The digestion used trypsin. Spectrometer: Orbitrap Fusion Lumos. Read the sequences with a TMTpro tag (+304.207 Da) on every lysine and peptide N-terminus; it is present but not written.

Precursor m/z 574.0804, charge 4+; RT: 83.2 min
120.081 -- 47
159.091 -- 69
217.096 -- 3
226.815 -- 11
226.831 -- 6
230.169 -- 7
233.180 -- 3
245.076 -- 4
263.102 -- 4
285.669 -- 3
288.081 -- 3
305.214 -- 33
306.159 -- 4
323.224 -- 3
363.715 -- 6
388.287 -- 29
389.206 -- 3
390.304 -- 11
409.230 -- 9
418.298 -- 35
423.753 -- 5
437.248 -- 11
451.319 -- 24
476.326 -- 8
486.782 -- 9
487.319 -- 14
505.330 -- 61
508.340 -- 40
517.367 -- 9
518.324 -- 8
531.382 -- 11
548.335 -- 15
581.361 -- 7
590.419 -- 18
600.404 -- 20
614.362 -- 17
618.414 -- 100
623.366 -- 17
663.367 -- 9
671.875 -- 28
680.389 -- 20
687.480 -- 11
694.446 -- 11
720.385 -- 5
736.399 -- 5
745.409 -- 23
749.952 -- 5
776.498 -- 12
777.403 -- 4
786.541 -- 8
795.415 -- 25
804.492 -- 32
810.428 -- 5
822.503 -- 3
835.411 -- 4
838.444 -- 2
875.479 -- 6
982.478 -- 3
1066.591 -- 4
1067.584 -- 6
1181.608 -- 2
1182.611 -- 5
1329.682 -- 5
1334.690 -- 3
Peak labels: y_1 +K = 451.319, y_2 +G = 508.340, y_3 +D = 623.366, y_4 +G = 680.389, y_5 +N[Deamidated] = 795.415, y_6++ +K = 614.362, y_7++ +D = 671.875, y_8++ +F = 745.409, y_9++ +W = 838.444, b_1 +L = 418.298, b_2 +S = 505.330, b_3 +L = 618.414, b_4 +W = 804.492, b_6 +FD = 1066.591, b_7++ +K = 749.952, y_4-NH3 = 663.367, y_5-H2O = 777.403, y_5-H2O++ = 389.206, y_8-H2O++ = 736.399, b_2-H2O = 487.319, b_3-H2O = 600.404, a_1 = 390.304, a_3 = 590.419, a_4 = 776.498, int FD = 263.102, int N[Deamidated]GD = 288.081, int DK = 548.335, int DKN[Deamidated]G = 720.385, int FDKN[Deamidated] = 810.428, immonium F = 120.081, immonium W = 159.091, intact tag = 305.214
Top hit: LSLWFDKN[Deamidated]GDGK (confidence 99%)
Mods: deamidation on N8
Calculated monoisotopic mass: 2292.2936 Da
Error: -0.5 ppm
Source protein: EF-hand domain-containing protein (Bd2723, Q6MJP7)
Position in protein: 310-321
Order taken from the database: none